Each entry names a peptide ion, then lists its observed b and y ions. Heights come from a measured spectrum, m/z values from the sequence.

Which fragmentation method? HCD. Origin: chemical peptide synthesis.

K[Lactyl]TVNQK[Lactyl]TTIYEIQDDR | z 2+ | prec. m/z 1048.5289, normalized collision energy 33
175.119|0.30 <y1>
290.146|0.40 <y2>
302.171|0.31 <b2>
401.239|0.25 <b3>
405.173|0.12 <y3>
515.282|0.12 <b4>
526.256|0.06 <y8++>
533.231|0.33 <y4>
643.341|0.20 <b5>
646.315|0.32 <y5>
727.362|0.04 <y11++>
775.358|0.29 <y6>
843.457|0.13 <b6>
938.421|0.81 <y7>
1051.505|0.31 <y8>
1152.553|0.66 <y9>
1253.601|1.00 <y10>
1453.717|0.60 <y11>
1581.776|0.16 <y12>
1695.818|0.42 <y13>
1794.887|0.07 <y14>

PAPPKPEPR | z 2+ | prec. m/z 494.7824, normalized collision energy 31
169.097|0.15 <b2>
175.119|0.02 <y1>
249.637|0.01 <y4++>
266.150|0.01 <b3>
272.172|0.24 <y2>
313.685|0.02 <y5++>
362.211|0.10 <y6++>
401.214|0.01 <y3>
410.737|1.00 <y7++>
446.256|0.06 <y8++>
491.298|0.01 <b5>
498.267|0.10 <y4>
588.350|0.01 <b6>
626.362|0.02 <y5>
717.393|0.02 <b7>
723.415|0.17 <y6>
820.468|0.12 <y7>
891.505|0.01 <y8>

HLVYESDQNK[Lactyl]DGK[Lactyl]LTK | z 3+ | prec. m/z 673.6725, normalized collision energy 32
147.113|0.53 <y1>
248.160|0.55 <y2>
251.150|0.55 <b2>
321.666|0.14 <b5++>
350.219|0.35 <b3>
361.245|0.38 <y3>
467.266|0.33 <y7++>
513.282|0.56 <b4>
524.288|0.07 <y8++>
543.746|0.04 <b9++>
561.361|0.06 <y4>
588.317|0.03 <y9++>
618.382|0.53 <y5>
642.325|0.40 <b5>
643.804|0.08 <b10++>
645.830|0.04 <y10++>
729.828|0.04 <b12++>
733.409|1.00 <y6>
829.886|0.08 <b13++>
844.384|0.33 <b7>
886.429|0.03 <b14++>
933.525|0.24 <y7>
972.442|0.09 <b8>
1047.568|0.39 <y8>
1086.485|0.16 <b9>
1175.627|0.03 <y9>
1290.654|0.03 <y10>
1458.650|0.02 <b12>

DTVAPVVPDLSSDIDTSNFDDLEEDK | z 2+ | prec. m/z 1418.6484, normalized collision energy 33
147.113|0.10 <y1>
217.082|0.29 <b2>
262.140|0.22 <y2>
316.150|1.00 <b3>
387.187|0.67 <b4>
391.182|0.10 <y3>
484.240|0.23 <b5>
520.225|0.32 <y4>
583.309|0.30 <b6>
633.309|0.27 <y5>
682.377|0.15 <b7>
748.336|0.23 <y6>
863.363|0.16 <y7>
1010.431|0.19 <y8>
1124.474|0.18 <y9>
1211.506|0.26 <y10>
1312.554|0.38 <y11>
1427.581|0.23 <y12>
1655.692|0.21 <y14>
1829.756|0.11 <y16>

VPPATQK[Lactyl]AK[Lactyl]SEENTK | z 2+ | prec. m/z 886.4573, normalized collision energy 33
147.113|0.06 <y1>
197.128|0.16 <b2>
248.160|0.06 <y2>
294.181|0.03 <b3>
362.203|0.07 <y3>
365.218|0.04 <b4>
491.246|0.05 <y4>
704.352|0.02 <y11++>
707.321|0.12 <y6>
788.397|0.10 <y13++>
836.923|1.00 <y14++>
907.437|0.12 <y7>
978.474|0.14 <y8>
1178.590|0.10 <y9>
1306.649|0.04 <y10>
1407.696|0.09 <y11>
1478.733|0.07 <y12>
1575.786|0.42 <y13>

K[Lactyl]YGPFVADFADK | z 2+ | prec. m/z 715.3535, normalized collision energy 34
147.113|0.59 <y1>
262.140|0.24 <y2>
333.177|0.19 <y3>
364.187|0.23 <b2>
421.208|0.39 <b3>
480.245|0.37 <y4>
595.272|0.25 <y5>
666.309|0.46 <y6>
765.378|0.22 <y7>
912.446|0.18 <y8>
1009.499|0.42 <y9>
1066.520|1.00 <y10>
1229.584|0.21 <y11>

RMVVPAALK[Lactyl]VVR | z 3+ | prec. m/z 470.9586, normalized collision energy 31
175.119|0.50 <y1>
274.187|1.00 <y2>
287.190|0.14 <y4++>
288.149|0.08 <b2>
292.173|0.07 <b5++>
343.732|0.24 <y5++>
373.256|0.50 <y3>
387.217|0.23 <b3>
463.295|0.14 <y8++>
486.286|0.63 <b4>
519.810|0.02 <b9++>
562.364|0.01 <y10++>
569.344|0.01 <b10++>
573.372|0.65 <y4>
583.338|0.06 <b5>
654.376|0.33 <b6>
686.456|0.40 <y5>
725.413|0.41 <b7>
757.493|0.29 <y6>
828.530|0.12 <y7>
838.497|0.08 <b8>
925.583|0.08 <y8>
1038.613|0.01 <b9>
1137.681|0.02 <b10>

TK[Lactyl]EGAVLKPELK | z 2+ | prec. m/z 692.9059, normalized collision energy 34
147.113|0.56 <y1>
260.197|0.31 <y2>
302.171|0.85 <b2>
431.214|0.17 <b3>
486.292|1.00 <y4>
614.387|0.44 <y5>
642.382|0.22 <y11++>
727.471|0.25 <y6>
826.540|0.18 <y7>
954.598|0.70 <y9>
1083.641|0.97 <y10>